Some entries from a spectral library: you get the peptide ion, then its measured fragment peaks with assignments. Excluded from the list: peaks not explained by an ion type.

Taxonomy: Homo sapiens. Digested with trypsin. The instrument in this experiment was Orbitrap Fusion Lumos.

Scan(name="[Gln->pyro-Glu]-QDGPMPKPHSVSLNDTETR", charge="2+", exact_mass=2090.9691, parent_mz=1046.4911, Mz=np.array([175.1183, 226.1544, 276.1661, 381.1398, 506.2596, 678.3309, 790.9035, 933.4630, 935.4414, 1037.9857, 1121.5424, 1355.6515]), rel=np.array([222, 974, 219, 190, 285, 225, 213, 393, 158, 161, 265, 999]), ion=["y1", "internal PK", "y2", "b4", "y4", "y12²⁺", "y14²⁺", "y17²⁺", "y8", "precursor-NH3²⁺", "y10", "y12"])
How sure: very high, 99%